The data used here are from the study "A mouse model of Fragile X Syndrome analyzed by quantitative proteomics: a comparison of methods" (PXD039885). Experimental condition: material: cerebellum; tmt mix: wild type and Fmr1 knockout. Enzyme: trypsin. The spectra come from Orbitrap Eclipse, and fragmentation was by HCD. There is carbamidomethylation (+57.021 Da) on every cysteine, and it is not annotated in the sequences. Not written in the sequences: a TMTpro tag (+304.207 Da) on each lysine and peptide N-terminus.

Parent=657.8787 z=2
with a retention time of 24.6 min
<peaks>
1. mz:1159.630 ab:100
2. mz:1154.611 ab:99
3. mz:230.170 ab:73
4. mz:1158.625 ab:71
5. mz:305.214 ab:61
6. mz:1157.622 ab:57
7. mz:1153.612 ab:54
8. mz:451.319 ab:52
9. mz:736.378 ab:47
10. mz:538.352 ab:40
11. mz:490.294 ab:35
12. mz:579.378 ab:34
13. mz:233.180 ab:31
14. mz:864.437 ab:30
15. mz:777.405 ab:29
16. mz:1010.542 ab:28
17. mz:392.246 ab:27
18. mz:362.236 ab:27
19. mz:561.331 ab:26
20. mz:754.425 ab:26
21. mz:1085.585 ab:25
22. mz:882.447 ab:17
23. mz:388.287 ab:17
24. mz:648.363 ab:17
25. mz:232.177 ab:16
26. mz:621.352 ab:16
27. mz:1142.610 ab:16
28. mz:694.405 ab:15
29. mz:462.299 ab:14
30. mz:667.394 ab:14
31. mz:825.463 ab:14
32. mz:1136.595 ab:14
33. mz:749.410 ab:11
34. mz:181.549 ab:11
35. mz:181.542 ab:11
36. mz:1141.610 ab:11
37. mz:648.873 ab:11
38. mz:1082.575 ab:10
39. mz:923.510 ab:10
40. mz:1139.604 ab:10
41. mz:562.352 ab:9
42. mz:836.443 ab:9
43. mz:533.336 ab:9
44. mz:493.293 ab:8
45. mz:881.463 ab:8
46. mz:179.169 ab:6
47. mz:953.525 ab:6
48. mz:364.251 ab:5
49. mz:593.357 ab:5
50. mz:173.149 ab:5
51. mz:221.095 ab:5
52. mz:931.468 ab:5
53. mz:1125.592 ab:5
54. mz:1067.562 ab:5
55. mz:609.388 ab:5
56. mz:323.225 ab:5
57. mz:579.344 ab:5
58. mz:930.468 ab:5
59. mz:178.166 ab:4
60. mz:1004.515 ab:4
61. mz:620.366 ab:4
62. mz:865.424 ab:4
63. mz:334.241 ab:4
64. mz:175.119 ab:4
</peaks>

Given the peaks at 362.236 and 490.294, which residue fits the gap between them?
The residue mass of glutamine (Q) is 128.059, which matches the gap of 128.058.

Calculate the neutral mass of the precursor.
That works out to 1313.743 Da: (m/z − 1.00728) × 2.

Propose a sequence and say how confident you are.
GQASESK (prob. 99%)

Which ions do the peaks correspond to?
305.214 is intact tag | 334.241 is a1 | 362.236 is b1 | 451.319 is y1 | 462.299 is a2 | 490.294 is b2 | 533.336 is a3 | 538.352 is y2 | 561.331 is b3 | 620.366 is a4 | 648.363 is b4 | 648.873 is p-H2O²⁺ | 667.394 is y3 | 749.410 is a5 | 754.425 is y4 | 777.405 is b5 | 825.463 is y5 | 836.443 is a6 | 864.437 is b6 | 953.525 is y6